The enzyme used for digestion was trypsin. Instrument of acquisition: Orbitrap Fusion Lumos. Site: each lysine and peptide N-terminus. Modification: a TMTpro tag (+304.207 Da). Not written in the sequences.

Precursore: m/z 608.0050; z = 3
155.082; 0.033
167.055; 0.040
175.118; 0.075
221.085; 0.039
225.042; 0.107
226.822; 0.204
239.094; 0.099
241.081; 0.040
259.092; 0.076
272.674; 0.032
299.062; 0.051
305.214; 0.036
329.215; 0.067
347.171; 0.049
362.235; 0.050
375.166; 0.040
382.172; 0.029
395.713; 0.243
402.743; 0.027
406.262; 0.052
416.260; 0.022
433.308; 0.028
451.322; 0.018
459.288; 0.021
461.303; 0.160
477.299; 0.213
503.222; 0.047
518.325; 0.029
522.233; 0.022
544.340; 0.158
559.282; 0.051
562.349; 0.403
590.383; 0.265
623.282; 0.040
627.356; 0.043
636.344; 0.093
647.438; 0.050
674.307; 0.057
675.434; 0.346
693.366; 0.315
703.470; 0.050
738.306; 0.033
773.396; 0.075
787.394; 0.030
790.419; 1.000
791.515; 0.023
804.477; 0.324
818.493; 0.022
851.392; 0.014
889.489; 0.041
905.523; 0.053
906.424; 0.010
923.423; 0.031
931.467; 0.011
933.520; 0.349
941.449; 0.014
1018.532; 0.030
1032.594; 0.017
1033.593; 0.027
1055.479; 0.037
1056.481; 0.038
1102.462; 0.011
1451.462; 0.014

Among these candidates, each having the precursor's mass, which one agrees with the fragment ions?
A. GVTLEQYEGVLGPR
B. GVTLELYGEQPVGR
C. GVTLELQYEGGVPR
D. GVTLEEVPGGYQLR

Candidate D. b and y ions that find a matching peak: 7 for A, 7 for B, 7 for C and 15 for D.

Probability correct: 0.99
Fragment annotation:
| m/z | ion |
|---|---|
| 155.082 | internal PG |
| 175.118 | y1 |
| 241.081 | internal EE-H2O |
| 259.092 | internal EE |
| 305.214 | cleaved tag |
| 362.235 | b1 |
| 375.166 | internal PGGY |
| 395.713 | y7 2+ |
| 416.260 | y3 |
| 433.308 | a2 |
| 461.303 | b2 |
| 503.222 | internal PGGYQ |
| 544.340 | b3-H2O |
| 562.349 | b3 |
| 636.344 | y5 |
| 647.438 | a4 |
| 675.434 | b4 |
| 693.366 | y6 |
| 773.396 | y7-NH3 |
| 790.419 | y7 |
| 804.477 | b5 |
| 889.489 | y8 |
| 905.523 | a6 |
| 933.520 | b6 |
| 1018.532 | y9 |
| 1032.594 | b7 |